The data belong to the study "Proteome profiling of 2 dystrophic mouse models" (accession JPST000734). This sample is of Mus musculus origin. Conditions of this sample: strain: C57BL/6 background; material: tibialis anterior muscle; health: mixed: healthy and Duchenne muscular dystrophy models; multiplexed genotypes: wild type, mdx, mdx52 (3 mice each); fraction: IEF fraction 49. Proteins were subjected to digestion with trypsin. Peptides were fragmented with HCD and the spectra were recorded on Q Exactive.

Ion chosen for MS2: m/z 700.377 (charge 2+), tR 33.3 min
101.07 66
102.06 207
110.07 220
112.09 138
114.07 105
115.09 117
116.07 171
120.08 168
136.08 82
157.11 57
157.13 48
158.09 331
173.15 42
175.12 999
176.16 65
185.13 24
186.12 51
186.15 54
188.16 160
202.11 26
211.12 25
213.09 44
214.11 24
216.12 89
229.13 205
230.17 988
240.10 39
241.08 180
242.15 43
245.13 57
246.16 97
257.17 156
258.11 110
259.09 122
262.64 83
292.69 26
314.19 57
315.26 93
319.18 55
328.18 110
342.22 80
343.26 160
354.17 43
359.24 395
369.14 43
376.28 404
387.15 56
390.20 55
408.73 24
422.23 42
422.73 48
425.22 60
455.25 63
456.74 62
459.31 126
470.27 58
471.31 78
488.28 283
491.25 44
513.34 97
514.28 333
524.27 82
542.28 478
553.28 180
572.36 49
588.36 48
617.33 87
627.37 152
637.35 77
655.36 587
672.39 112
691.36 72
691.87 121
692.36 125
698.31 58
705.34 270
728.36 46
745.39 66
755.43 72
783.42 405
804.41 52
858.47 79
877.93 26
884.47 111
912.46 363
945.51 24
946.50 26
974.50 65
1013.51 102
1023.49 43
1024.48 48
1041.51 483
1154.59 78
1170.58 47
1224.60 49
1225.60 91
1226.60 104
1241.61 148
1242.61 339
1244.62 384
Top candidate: [TMT6plex]-D[Dehydrated]QSLQEELAR
P(correct): 0.90
Lower-ranked matches: none close
PTMs: a TMT 6/10/11-plex tag on the N-terminus and dehydration on D1; Formula: C56[13C]4H99N16[15N]O21; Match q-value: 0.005; Protein match: Alpha-actinin-2 (Actn2, Q9JI91); Species: Mus musculus; Observed mass: 1398.739 Da; Residues the ladder does not order: D1-Q2
Fragment annotation:
- 101.07: imm. Q
- 102.06: imm. E
- 112.09: imm. R-NH3
- 157.11: y1-H2O
- 157.13: internal-LA-CO
- 158.09: y1-NH3
- 175.12: y1
- 185.13: internal-LA
- 229.13: y2-NH3
- 230.17: intact tag
- 240.10: internal-QE-H2O
- 241.08: internal-EE-H2O
- 242.15: internal-LQ
- 246.16: y2
- 258.11: internal-QE
- 259.09: internal-EE
- 342.22: y3-NH3
- 359.24: y3
- 369.14: internal-QEE-H2O
- 387.15: internal-QEE
- 455.25: b2
- 470.27: y4-H2O
- 488.28: y4
- 514.28: a3
- 524.27: b3-H2O
- 542.28: b3
- 617.33: y5
- 627.37: a4
- 637.35: b4-H2O
- 655.36: b4
- 691.87: precursor-NH3^2
- 692.36: precursor-NH3^2 13C
- 728.36: y6-NH3
- 745.39: y6
- 755.43: a5
- 783.42: b5
- 858.47: y7
- 884.47: a6
- 912.46: b6
- 945.51: y8
- 946.50: y8 13C
- 1013.51: a7
- 1023.49: b7-H2O
- 1024.48: b7-NH3
- 1041.51: b7
- 1154.59: b8